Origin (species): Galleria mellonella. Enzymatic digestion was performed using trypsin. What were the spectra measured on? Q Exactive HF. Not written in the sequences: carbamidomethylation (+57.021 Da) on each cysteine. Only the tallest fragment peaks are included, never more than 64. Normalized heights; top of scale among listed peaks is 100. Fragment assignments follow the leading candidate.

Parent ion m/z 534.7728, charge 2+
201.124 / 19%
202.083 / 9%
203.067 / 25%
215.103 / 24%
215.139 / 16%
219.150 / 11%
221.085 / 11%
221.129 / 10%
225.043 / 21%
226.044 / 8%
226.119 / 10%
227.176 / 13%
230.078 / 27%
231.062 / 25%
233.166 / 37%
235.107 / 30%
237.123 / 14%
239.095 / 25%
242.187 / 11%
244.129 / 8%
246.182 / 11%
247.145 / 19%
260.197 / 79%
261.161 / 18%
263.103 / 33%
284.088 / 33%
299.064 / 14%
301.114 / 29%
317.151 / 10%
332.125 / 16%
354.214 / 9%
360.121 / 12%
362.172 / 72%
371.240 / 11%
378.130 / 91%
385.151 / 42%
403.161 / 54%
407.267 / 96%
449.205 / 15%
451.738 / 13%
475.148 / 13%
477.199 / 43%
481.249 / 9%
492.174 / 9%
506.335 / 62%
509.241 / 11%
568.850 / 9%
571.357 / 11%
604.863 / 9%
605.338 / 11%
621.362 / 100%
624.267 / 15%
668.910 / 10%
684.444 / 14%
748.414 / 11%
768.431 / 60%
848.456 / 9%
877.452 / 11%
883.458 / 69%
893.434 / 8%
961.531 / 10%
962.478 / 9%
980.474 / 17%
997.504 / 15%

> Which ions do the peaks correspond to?
260.197 is y(2) | 407.267 is y(3) | 506.335 is y(4) | 621.362 is y(5) | 768.431 is y(6) | 883.458 is y(7) | 997.504 is y(8) | 301.114 is b(3) | 242.187 is y(2)-H2O | 980.474 is y(8)-NH3 | 284.088 is b(3)-NH3 | 362.172 is int. FDV | 378.130 is int. DFD | 477.199 is int. DFDV | 492.174 is int. NDFD | 509.241 is int. FDVF

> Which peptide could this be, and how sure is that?
ANDFDVFLK 99%

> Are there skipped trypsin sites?
There are none.